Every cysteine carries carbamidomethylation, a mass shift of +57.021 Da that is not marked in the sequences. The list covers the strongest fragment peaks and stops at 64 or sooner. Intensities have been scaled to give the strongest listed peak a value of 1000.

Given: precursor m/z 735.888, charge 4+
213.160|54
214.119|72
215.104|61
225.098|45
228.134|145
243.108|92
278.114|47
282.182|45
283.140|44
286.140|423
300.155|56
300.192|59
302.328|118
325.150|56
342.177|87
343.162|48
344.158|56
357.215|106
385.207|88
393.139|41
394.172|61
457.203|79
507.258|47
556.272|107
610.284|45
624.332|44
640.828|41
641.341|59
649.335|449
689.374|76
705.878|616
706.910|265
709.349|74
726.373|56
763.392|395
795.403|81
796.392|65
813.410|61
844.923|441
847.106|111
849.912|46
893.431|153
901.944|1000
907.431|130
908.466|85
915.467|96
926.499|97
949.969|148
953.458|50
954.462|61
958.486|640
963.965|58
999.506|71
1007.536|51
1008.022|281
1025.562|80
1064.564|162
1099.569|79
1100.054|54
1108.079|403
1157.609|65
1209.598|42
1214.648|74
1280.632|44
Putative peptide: GIDVQNVSLVINYDIPREPETYLHR (confidence 99%)
PTMs: none
Bonds covered: 14 of 24
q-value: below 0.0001
Observed mass: 2939.523 Da
Stretches of unproven order: G1-D3, Q5-N6, P16-E18, P19-E20, T21-R25
Peak labels: y14(2+) (901.94), y15(2+) (958.49), y11(2+) (705.88), y10(2+) (649.34), y13(2+) (844.92), b3 (286.14), y18(2+) (1108.08), y12(2+) (763.39), y16(2+) (1008.02), y17(2+) (1064.56), y14-17(2+) (893.43), y15-17(2+) (949.97), internal VQ (228.13), a4 (357.22), b9 (926.50), y7 (915.47), internal QN (243.11), b4 (385.21), internal VQN (342.18), b8-18 (795.40), b10 (1025.56), y18-17(2+) (1099.57), internal DVQN (457.20), y5 (689.37), b7-17 (709.35), internal NV (214.12), y16-17(2+) (999.51), y19(2+) (1157.61), internal DV (215.10), b8 (813.41), internal VSL (300.19), b7 (726.37), internal LV (213.16), internal DVQ (343.16), internal NY (278.11), internal VSL-18 (282.18), b6-17 (610.28), y10-17 (1280.63), internal NYD (393.14), y10-17(2+) (640.83)

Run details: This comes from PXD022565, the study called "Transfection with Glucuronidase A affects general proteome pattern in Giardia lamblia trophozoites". Sample from Giardia duodenalis assemblage B. The sample: strain: WBC6; material: trophozoites; genotype: wild type (untransfected); medium: modified TYI-S-33. The proteins were cleaved with trypsin. Data were collected with HCD fragmentation on Q Exactive HF.